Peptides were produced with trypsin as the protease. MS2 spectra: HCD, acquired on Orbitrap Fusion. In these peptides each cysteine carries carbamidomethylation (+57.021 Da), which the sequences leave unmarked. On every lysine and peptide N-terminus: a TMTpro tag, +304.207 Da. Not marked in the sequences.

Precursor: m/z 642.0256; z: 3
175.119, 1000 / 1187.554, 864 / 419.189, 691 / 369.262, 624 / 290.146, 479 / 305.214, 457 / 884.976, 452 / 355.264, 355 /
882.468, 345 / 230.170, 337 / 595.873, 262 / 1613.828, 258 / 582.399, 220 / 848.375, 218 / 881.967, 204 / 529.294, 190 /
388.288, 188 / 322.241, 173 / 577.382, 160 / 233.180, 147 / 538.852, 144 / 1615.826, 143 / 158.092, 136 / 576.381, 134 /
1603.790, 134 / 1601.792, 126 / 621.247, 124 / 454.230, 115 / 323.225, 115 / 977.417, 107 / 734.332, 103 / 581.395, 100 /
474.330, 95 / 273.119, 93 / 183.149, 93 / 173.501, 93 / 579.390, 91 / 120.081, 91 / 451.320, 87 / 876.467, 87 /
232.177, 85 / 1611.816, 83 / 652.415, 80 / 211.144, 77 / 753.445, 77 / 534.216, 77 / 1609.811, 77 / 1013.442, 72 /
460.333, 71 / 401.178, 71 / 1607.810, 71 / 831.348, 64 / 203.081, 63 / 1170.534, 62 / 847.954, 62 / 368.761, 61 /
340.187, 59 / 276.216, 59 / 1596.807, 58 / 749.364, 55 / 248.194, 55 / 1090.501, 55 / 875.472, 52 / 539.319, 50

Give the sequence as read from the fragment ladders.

At charge 3+, a precursor m/z of 642.0256 gives a neutral mass of 1923.055 Da.

y series, read from the C-terminus, starting from water plus a proton (19.018):
y1 175.119: +156.101 = R
y2 290.146: +115.027 = D
y3 419.189: +129.043 = E
y4 534.216: +115.027 = D
y5 621.247: +87.031 = S
y6 734.332: +113.085 = L/I
y7 848.375: +114.043 = N
y8 977.417: +129.042 = E
y9 1090.501: +113.084 = L/I
y10 1187.554: +97.053 = P
Remaining mass between the last y ion and MH+: 736.51 = K(+304.21) with the terminal +304.21

The assignment is KPLENLSDEDR, and calculation gives its mass as 1923.056 Da. The ladders do not distinguish L from I.

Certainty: high
Explained peaks: 158.092 = y1-NH3+, 175.119 = y1+, 183.149 = internal-PL-CO, 211.144 = internal-PL, 273.119 = y2-NH3+, 290.146 = y2+, 305.214 = tag ion, 340.187 = internal-PLE, 369.262 = b1++, 401.178 = y3-H2O+, 419.189 = y3+, 454.230 = internal-PLEN, 474.330 = b3++, 534.216 = y4+, 538.852 = b4++, 595.873 = b5++, 621.247 = y5+, 652.415 = b6++, 734.332 = y6+, 753.445 = b8++, 831.348 = y7-NH3+, 848.375 = y7+, 875.472 = b10++, 977.417 = y8+, 1090.501 = y9+, 1170.534 = y10-NH3+, 1187.554 = y10+